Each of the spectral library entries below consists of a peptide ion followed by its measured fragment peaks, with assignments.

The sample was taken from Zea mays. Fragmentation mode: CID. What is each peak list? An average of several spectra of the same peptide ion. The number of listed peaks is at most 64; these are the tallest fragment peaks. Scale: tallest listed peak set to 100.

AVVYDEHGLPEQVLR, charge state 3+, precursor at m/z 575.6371
515.323/11 = y4
524.789/13 = y9^2+
552.231/6
589.310/13 = y10^2+
602.211/10
616.262/10
644.256/12
644.365/8 = y5
646.824/20 = y11^2+
701.280/12
715.296/13
728.354/62 = y12^2+
741.413/74 = y6
777.887/100 = y13^2+
786.364/9 = a7
814.360/22 = b7
827.421/6 = y14^2+
854.497/10 = y7
911.516/40 = y8
1048.573/9 = y9
Conf.: confident

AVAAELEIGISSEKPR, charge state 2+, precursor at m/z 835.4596
242.144/9 = b3
272.118/22 = AAE internal
272.168/17 = y2
313.179/10 = b4
385.204/9 = AAEL internal
400.261/8 = y3
414.221/12
428.248/6
442.219/16 = b5
444.212/4
456.239/8
484.269/15
514.242/7
527.308/6 = a6
555.304/33 = b6
571.265/6
572.259/12
586.275/9
614.316/10
615.331/12
616.331/20 = y5
656.353/21 = a7
668.381/14
670.355/11 = y12-H2O^2+
679.359/9 = y12^2+
679.858/10 = y12^2+ isotope
684.345/44 = b7
703.365/39 = y6
714.874/9 = y13^2+
715.388/9 = y13^2+ isotope
727.408/4
742.385/8
750.397/29 = y14^2+
755.381/11
797.427/26 = b8
800.437/9
816.454/14 = y7
817.443/7
826.942/11 = p-NH3^2+
839.988/2
854.456/11 = b9
873.464/100 = y8
967.541/9 = b10
969.534/8 = y9-NH3
986.547/59 = y9
988.540/8
1115.596/32 = y10
1117.613/9
1118.584/3
1228.673/13 = y11
1229.661/9 = y11 isotope
1340.709/5 = y12-NH3
1357.724/6 = y12
1358.718/7 = y12 isotope
1428.760/5 = y13
1499.810/5 = y14
Conf.: confident

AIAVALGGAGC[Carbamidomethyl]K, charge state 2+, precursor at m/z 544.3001
256.160/16 = b3
327.197/6
327.232/6
364.158/13 = y3
398.274/5 = a5
426.261/8 = b5
435.195/6 = y4
492.216/18 = y5
531.224/2
549.237/66 = y6
587.247/2
644.307/3
662.318/55 = y7
698.321/2
715.349/4
733.355/100 = y8
832.423/42 = y9
885.453/3
903.460/69 = y10
Conf.: confident

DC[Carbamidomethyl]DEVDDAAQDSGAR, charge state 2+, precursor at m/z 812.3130
276.059/25 = b2
391.082/21 = b3
505.228/23 = y5
520.128/52 = b4
619.194/42 = b5
633.288/35 = y6
704.321/48 = y7
734.216/16 = b6
775.359/27 = y8
776.351/24 = y8 isotope
803.294/18 = p-H2O^2+
890.381/28 = y9
920.284/23 = b8
991.322/12 = b9
1005.407/100 = y10
1104.475/28 = y11
1233.515/12 = y12
1348.538/12 = y13
Conf.: confident

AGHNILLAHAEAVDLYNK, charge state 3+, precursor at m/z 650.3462
222.128/17
246.140/14
256.123/21
272.123/20 = AEA internal
336.143/14
393.219/19 = LAHA internal
424.212/21 = y3
464.253/35 = b9^2+
485.771/20
493.250/18 = b5
500.273/28
514.251/15
525.330/15
535.284/15
537.297/51 = y4
564.291/42 = b11^2+
580.275/39 = y10^2+
591.305/17 = b12-NH3^2+
599.810/32 = b12^2+
606.326/42 = b6
607.651/85 = y16^3+
626.995/27
642.826/20
644.337/21 = p-H2O^3+
644.670/45 = p-NH3^3+
644.996/24 = p-NH3^3+ isotope
645.318/26
646.981/15
652.310/19 = y5
653.822/20
666.797/16
690.281/18
698.350/16 = b14-NH3^2+
706.854/57 = b14^2+
707.863/72
715.809/19
716.317/20
719.406/58 = b7
727.884/15
728.876/20 = y13^2+
729.380/26 = y13^2+ isotope
729.385/31 = y13^2+ isotope
755.401/15
763.401/17 = b15^2+
763.895/38
773.413/17 = b8-NH3
781.338/27
781.834/100
785.420/17 = y14^2+
786.373/15
790.452/36 = b8
822.423/25 = y7
837.872/49
839.881/20
842.945/40
844.920/16 = b16^2+
848.446/17
863.887/15
927.489/16 = b9
951.465/36 = y8
960.342/15
1022.507/29 = y9
1088.439/33
1089.438/35
Conf.: confident